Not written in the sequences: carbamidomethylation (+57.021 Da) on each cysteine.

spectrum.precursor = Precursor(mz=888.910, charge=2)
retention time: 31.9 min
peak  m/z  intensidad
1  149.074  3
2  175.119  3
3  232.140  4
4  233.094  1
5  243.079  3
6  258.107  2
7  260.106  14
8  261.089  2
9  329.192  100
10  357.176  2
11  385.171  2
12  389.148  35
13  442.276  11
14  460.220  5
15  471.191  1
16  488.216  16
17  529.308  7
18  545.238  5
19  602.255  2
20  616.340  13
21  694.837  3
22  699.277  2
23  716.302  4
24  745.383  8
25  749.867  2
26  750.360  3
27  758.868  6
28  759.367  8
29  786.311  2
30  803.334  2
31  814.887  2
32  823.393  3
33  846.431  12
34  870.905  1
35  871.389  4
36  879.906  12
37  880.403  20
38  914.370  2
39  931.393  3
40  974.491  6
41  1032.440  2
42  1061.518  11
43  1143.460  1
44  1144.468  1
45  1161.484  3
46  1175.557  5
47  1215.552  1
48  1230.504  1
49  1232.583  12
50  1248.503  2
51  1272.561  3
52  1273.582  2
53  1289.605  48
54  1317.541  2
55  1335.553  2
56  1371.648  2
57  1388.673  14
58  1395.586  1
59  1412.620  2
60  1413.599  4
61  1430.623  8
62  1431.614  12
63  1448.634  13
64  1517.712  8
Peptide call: MQQ(deam)VGGNSQTESSLPGR
Assignment confidence: probable
Formula: C70H117N23O29S
Bonds covered: 16 of 16
Protein's organism: Homo sapiens
Order not fixed by the main ion series: none
Fragment assignments: 175.119 y1, 232.140 y2, 243.079 b2-NH3, 258.107 int. QQ(deam), 260.106 b2, 329.192 y3, 357.176 int. QQ(deam)V, 389.148 b3, 442.276 y4, 460.220 a4, 471.191 b4-NH3, 488.216 b4, 529.308 y5, 545.238 b5, 602.255 b6, 616.340 y6, 694.837 y14++, 699.277 b7-NH3, 716.302 b7, 745.383 y7, 750.360 y15-H2O++, 759.367 y15++, 786.311 b8-NH3, 803.334 b8, 823.393 y16++, 846.431 y8, 879.906 parent-H2O++, 880.403 parent-NH3++, 914.370 b9-NH3, 931.393 b9, 974.491 y9, 1032.440 b10, 1061.518 y10, 1161.484 b11, 1175.557 y11, 1215.552 y12-NH3, 1230.504 b12-H2O, 1232.583 y12, 1248.503 b12, 1289.605 y13, 1317.541 b13-H2O, 1335.553 b13, 1371.648 y14-NH3, 1388.673 y14, 1430.623 b14-H2O, 1431.614 b14-NH3, 1448.634 b14, 1517.712 y15

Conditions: The sample was prepared from Homo sapiens. For digestion, trypsin was used. The experiment used HCD for fragmentation.